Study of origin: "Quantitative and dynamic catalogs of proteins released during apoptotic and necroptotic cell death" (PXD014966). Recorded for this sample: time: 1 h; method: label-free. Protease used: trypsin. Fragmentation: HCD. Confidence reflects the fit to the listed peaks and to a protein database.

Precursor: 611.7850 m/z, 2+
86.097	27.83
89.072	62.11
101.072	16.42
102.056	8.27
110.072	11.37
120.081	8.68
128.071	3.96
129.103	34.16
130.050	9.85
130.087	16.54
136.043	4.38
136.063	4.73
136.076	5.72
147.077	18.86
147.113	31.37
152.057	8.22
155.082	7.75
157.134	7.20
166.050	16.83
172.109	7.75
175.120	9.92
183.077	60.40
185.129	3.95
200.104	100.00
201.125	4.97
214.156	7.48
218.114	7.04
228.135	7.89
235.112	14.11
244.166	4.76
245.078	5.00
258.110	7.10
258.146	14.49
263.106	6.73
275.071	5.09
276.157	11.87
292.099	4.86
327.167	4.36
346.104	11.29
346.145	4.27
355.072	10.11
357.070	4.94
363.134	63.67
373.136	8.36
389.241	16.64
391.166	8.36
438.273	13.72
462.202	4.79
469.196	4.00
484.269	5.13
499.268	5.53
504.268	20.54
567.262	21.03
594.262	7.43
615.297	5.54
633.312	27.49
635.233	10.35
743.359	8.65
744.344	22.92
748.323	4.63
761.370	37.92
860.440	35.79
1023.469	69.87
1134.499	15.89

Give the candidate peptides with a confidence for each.
* AQM[Dioxidation]VQEDLEK, 0.90

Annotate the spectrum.
| m/z | ion |
|---|---|
| 86.097 | imm L/I |
| 101.072 | imm Q |
| 102.056 | imm E |
| 129.103 | y1-H2O |
| 130.087 | y1-NH3 |
| 147.113 | y1 |
| 172.109 | a2 |
| 183.077 | b2-NH3 |
| 200.104 | b2 |
| 228.135 | int(VQ) |
| 235.112 | int(M[Dioxidation]V-CO) |
| 245.078 | int(ED) |
| 258.110 | int(QE) |
| 258.146 | y2-H2O |
| 263.106 | int(M[Dioxidation]V) |
| 276.157 | y2 |
| 292.099 | int(QM[Dioxidation]) |
| 346.104 | b3-NH3 |
| 363.134 | b3 |
| 373.136 | int(QED) |
| 389.241 | y3 |
| 391.166 | int(QM[Dioxidation]V) |
| 462.202 | b4 |
| 504.268 | y4 |
| 567.262 | y9-H2O^2+ |
| 615.297 | y5-H2O |
| 633.312 | y5 |
| 743.359 | y6-H2O |
| 744.344 | y6-NH3 |
| 761.370 | y6 |
| 860.440 | y7 |
| 1023.469 | y8 |
| 1134.499 | y9-NH3 |

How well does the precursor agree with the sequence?
The mass error is +0.6 ppm, as the calculated m/z is 611.7846.

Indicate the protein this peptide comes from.
Moesin (MSN, P26038), residues 449 to 458.